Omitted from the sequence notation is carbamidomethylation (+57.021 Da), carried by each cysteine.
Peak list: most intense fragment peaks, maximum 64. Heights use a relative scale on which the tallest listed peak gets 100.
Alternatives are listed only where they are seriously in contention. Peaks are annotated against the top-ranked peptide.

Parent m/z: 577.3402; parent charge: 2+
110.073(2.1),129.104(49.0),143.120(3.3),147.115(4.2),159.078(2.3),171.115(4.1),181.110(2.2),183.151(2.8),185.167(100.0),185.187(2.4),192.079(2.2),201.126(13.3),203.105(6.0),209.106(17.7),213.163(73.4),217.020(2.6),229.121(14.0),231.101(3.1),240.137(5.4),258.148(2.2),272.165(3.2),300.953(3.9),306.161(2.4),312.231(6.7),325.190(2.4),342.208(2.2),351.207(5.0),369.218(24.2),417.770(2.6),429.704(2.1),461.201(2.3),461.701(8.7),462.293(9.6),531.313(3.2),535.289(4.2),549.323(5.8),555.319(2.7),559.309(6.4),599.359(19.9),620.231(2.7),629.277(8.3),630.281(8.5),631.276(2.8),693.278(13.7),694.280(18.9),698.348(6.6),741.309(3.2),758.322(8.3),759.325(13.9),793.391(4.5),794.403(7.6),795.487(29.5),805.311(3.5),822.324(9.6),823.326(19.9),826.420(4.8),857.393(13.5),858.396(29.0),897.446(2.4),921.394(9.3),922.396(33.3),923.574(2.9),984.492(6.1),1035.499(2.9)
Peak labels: y1 +K at 147.12 | y5 at 599.36 | y7 +PV at 795.49 | y8 +K at 923.57 | y8^2 at 462.29 | b2 +TE at 231.10 | b5 +KPV at 555.32 | y1-H2O at 129.10 | a2 at 203.11
Candidate peptides:
1. TEKPVPQNLK: 90%
PTMs: none
Molecular formula: C51H88N14O16
Error: +13.5 ppm
Share of listed intensity explained: 18%
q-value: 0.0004
Measured neutral mass: 1152.666 Da
Likely co-fragmented peptide: VASAQYSATTR/2 at m/z 577.80, with b2 at 171.12 | b3 at 258.15 | y5 at 535.29 | y7 at 826.42 | y9 at 984.49

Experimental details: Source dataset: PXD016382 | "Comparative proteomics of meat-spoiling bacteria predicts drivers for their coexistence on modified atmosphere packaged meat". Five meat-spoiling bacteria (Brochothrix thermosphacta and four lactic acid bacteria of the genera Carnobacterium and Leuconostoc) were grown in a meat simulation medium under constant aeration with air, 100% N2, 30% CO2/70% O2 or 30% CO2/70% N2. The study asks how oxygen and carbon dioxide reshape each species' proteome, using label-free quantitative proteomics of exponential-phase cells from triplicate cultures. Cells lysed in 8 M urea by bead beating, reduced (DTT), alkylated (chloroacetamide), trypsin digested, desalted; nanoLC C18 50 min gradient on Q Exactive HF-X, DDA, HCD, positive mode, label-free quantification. Experimental condition: material: bacterial cells; medium: meat simulation medium; time: exponential growth phase. The proteins had been digested by trypsin. Instrument: Q Exactive HF-X, HCD.